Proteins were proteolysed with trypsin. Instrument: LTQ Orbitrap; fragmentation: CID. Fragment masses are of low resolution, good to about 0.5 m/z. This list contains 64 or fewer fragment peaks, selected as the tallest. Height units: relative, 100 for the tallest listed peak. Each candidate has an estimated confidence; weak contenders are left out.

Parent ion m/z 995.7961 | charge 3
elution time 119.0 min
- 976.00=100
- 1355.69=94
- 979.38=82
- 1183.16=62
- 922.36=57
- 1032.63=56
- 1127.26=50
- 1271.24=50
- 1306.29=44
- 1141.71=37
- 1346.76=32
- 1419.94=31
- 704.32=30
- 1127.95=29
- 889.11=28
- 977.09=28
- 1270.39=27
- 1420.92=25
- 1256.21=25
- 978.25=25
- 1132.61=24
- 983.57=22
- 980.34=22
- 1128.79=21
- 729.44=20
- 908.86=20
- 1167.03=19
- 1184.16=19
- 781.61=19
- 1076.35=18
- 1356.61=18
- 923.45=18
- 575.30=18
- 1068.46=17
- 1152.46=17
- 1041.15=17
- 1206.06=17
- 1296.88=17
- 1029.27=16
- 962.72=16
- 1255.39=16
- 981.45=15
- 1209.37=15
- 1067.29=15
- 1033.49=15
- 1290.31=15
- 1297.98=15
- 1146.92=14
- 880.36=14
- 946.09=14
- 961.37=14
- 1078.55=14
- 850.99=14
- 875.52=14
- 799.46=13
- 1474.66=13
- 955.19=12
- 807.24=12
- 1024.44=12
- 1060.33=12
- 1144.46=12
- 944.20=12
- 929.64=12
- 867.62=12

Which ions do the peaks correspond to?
{"575.30": "y5", "704.32": "y6", "807.24": "b15^2+", "889.11": "b16^2+", "922.36": "y8", "923.45": "y8 iso1", "961.37": "y9-H2O", "979.38": "y9", "980.34": "y9 iso1", "1032.63": "b19^2+", "1076.35": "b20^2+", "1078.55": "y10", "1127.26": "y20^2+", "1132.61": "b21-H2O^2+", "1141.71": "b21^2+", "1206.06": "b22^2+", "1209.37": "y11", "1270.39": "b23^2+", "1306.29": "b24^2+", "1346.76": "b25-H2O^2+", "1355.69": "b25^2+", "1419.94": "b26^2+"}

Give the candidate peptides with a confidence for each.
GLVNGEYDHLPEAAFYMVGSMEEAVEK (prob. 99%)

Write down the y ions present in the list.
y5, y6, y8, y9, y10, y11 and y20.